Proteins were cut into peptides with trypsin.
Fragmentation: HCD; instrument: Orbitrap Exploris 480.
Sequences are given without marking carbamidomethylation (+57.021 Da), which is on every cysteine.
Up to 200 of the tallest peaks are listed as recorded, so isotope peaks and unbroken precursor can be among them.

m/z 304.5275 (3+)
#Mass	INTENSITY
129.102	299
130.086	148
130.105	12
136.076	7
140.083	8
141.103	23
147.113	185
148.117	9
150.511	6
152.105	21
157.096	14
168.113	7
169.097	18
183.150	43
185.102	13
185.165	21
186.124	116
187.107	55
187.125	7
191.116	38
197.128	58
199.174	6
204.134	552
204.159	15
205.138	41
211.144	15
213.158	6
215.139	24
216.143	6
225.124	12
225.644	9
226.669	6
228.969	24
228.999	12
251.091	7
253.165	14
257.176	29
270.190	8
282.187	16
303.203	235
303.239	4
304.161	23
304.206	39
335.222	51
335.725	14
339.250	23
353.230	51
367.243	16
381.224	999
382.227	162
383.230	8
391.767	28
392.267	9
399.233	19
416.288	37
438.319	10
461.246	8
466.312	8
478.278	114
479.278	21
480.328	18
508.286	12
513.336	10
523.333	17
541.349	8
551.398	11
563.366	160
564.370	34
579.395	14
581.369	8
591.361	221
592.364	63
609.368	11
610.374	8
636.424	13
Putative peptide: ELRPLVGK (confidence 0.99)
Modified residues: none
Precursor error: +0.7 ppm
Matched intensity: 79%
Bond coverage: 7 of 7
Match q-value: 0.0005
Observed mass: 910.561 Da
Residues the ladder does not order: none
Labelled peaks: 129.10 (y1-H2O), 130.09 (y1-NH3), 130.11 (y1-H2O isotope), 147.11 (y1), 148.12 (y1 isotope), 152.11 (y3++), 157.10 (internal VG), 183.15 (internal PL-CO), 185.17 (internal LV-CO), 186.12 (y2-H2O), 187.11 (y2-NH3), 187.13 (y2-H2O isotope), 191.12 (b3-H2O++), 204.13 (y2), 205.14 (y2 isotope), 211.14 (internal PL), 213.16 (internal LV), 215.14 (a2), 216.14 (a2 isotope), 225.12 (b2-H2O), 257.18 (y5++), 270.19 (internal LR), 335.22 (y6++), 335.73 (y6++ isotope), 367.24 (internal LRP), 381.22 (b3-H2O), 382.23 (b3-H2O isotope), 383.23 (b3-H2O 2nd isotope), 391.77 (y7++), 392.27 (y7++ isotope), 399.23 (b3), 416.29 (y4), 466.31 (internal RPLV), 478.28 (b4-H2O), 479.28 (b4-H2O isotope), 480.33 (internal LRPL), 513.34 (y5), 591.36 (b5-H2O), 592.36 (b5-H2O isotope), 609.37 (b5), 610.37 (b5 isotope)